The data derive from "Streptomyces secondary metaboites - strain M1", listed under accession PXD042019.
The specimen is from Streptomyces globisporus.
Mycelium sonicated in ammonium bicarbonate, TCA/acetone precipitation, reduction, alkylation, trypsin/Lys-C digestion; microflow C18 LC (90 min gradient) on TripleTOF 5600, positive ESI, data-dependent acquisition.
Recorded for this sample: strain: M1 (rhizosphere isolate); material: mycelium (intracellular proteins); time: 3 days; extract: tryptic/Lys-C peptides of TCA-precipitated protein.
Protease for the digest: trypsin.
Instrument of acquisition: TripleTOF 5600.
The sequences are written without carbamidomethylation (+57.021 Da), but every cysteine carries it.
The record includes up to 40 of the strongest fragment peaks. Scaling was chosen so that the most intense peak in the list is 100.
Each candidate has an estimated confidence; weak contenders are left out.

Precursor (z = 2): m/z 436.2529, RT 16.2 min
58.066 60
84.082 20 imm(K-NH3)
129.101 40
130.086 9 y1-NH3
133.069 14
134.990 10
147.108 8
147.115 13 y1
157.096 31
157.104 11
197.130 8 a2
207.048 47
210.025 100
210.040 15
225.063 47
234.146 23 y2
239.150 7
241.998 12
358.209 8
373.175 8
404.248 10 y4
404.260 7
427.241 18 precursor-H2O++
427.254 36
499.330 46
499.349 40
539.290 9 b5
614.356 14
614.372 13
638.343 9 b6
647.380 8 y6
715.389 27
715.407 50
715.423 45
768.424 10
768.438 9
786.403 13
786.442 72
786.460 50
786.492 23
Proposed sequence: [-17.0265]-QLDKAVSK
Estimated probability: 0.90
Lower-ranked matches: n/a
Modifications: cyclisation to pyroglutamate on the N-terminus | Calculated mass: 870.4811 Da | Backbone bonds with an ion: 5 of 7 | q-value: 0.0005 | Measured neutral mass: 870.491 Da | Order not shown by the fragments: Q1-L2, D3-K4